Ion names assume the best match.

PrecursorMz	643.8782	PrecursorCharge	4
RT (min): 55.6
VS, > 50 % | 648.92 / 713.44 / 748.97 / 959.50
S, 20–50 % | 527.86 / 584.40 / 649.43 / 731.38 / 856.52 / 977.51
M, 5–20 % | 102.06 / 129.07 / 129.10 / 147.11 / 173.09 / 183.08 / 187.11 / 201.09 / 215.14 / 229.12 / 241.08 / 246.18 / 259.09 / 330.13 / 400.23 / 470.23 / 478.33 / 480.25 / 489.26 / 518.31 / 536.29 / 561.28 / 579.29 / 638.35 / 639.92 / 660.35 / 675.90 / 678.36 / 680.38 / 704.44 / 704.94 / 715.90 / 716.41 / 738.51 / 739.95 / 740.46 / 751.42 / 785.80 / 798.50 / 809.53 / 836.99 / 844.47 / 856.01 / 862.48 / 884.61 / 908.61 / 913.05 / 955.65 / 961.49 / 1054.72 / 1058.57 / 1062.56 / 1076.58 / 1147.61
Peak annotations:
a1: 102.06
y1-18: 129.10
y1: 147.11
a2: 173.09
b2-18: 183.08
b2: 201.09
LD internal: 229.12
EE-18 internal: 241.08
y2: 246.18
EE internal: 259.09
AEE internal: 330.13
y9^2: 478.33
b9-18^2: 480.25
b9^2: 489.26
y10^2: 527.86
b5-18: 561.28
b5: 579.29
y11^2: 584.40
y12-18^2: 639.92
y12^2: 648.92
b6-18: 660.35
b6: 678.36
y13-18^2: 704.44
y13-18^2 13C: 704.94
y13^2: 713.44
b7-18: 731.38
y14-18^2: 739.95
y14-17^2: 740.46
y14^2: 748.97
y15^2: 798.50
b8-18: 844.47
y16^2: 856.01
y16^2 13C: 856.52
b8: 862.48
y8: 884.61
y9: 955.65
b9-18: 959.50
b9: 977.51
y10: 1054.72
b10-18: 1058.57
b10: 1076.58
b11: 1147.61
Candidates, best first:
* EAQLHVALDVAEEIVAALRGKLVK (0.99)
Modified residues: none; Chemical formula: C115H198N32O34; Calculated monoisotopic mass: 2571.4748 Da; Precursor error: +3.4 ppm; Backbone bonds with an ion: 14 of 23; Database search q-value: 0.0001; Residues the ladder does not order: E1-A2, Q3-H5, A7-L8, A17-L22

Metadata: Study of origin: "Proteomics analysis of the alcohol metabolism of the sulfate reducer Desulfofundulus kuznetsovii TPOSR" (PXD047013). Sample species: Desulfofundulus sp. TPOSR. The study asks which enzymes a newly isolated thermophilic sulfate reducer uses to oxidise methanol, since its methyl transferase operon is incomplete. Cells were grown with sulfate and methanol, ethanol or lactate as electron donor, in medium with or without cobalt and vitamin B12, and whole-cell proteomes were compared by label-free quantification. The sample: strain: TPOSR (DSM 110707); genome: GCF_011393055.1; material: cells; treatment: lactate (20 mM) as electron donor; time: mid-exponential phase. Peptides were produced with trypsin as the protease. Instrument = Orbitrap Exploris 480; fragmentation = HCD.